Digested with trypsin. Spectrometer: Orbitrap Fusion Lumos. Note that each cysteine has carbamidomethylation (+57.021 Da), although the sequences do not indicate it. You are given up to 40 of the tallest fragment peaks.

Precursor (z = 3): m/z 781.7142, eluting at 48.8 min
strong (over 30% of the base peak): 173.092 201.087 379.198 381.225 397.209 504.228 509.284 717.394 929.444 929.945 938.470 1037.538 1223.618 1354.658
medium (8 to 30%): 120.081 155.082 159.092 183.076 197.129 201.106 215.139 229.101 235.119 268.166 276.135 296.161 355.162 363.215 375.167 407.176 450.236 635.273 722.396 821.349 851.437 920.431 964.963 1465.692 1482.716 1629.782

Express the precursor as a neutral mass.
Multiplying (m/z − 1.00728) by 3 gives a neutral mass of 2342.121 Da.

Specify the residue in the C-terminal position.
That is lysine (K).

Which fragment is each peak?
381.225,y3
509.284,y5
722.396,y7
851.437,y8
938.470,y9
1037.538,y10
1223.618,y11
1354.658,y12
1482.716,y13
1629.782,y14
929.444,y16++
964.963,y17++
201.087,b2
363.215,y3-H2O
1465.692,y13-NH3
920.431,y16-H2O++
183.076,b2-H2O
296.161,b3-H2O
397.209,b4-H2O
173.092,a2
197.129,internal LT-H2O
201.106,internal PM-CO
215.139,internal LT
229.101,internal PM
235.119,internal PH
276.135,internal FQ
407.176,internal MFQ
504.228,internal PMFQ
821.349,internal PMFQMW
120.081,F immonium
159.092,W immonium
929.945,y16++ M+1

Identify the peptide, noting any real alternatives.
EALTAPMFQMWVSENVGAPHK (prob. 99%)

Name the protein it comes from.
Alpha-2-macroglobulin (CLI71_08720, A0A2A6EEH8), residues 267 to 287 (not unique: other genes encoding it, 10).